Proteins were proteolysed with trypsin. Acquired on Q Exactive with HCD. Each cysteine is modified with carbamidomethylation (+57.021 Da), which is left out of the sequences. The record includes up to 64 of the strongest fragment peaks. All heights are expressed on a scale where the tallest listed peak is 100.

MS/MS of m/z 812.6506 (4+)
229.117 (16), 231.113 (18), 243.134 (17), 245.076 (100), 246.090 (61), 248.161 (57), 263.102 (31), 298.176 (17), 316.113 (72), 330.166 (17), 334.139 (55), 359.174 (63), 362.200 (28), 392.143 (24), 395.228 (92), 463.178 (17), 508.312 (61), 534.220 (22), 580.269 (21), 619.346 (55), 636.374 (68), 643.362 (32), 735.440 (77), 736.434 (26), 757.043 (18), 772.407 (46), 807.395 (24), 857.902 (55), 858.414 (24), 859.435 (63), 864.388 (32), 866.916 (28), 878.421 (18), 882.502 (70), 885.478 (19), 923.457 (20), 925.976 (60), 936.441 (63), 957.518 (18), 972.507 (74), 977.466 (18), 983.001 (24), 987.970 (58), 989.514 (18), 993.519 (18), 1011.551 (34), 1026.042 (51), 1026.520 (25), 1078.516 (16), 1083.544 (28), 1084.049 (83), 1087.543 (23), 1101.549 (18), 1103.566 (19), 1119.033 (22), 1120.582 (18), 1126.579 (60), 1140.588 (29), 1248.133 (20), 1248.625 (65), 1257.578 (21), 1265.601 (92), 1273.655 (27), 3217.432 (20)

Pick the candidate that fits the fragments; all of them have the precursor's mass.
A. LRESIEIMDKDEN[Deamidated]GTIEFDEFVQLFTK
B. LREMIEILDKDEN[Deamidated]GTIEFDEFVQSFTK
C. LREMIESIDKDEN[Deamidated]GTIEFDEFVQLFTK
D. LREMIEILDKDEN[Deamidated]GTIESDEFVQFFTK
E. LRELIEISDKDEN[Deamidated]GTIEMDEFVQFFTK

(C)
b and y ions matched to peaks: 15 for A, 5 for B, 18 for C, 5 for D and 3 for E.

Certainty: 0.95
Ions assigned:
| m/z | ion |
|---|---|
| 229.117 | ID internal |
| 243.134 | IE internal |
| 245.076 | DE internal |
| 248.161 | y(2) |
| 263.102 | FD internal |
| 330.166 | IES internal |
| 392.143 | EFD internal |
| 395.228 | y(3) |
| 508.312 | y(4) |
| 619.346 | y(5)-NH3 |
| 636.374 | y(5) |
| 643.362 | b(5) |
| 735.440 | y(6) |
| 772.407 | b(6) |
| 857.902 | b(15)-H2O++ |
| 859.435 | b(7) |
| 866.916 | b(15)++ |
| 882.502 | y(7) |
| 923.457 | b(16)++ |
| 972.507 | b(8) |
| 987.970 | b(17)++ |
| 1011.551 | y(8) |
| 1087.543 | b(9) |
| 1119.033 | b(19)++ |
| 1126.579 | y(9) |
| 1273.655 | y(10) |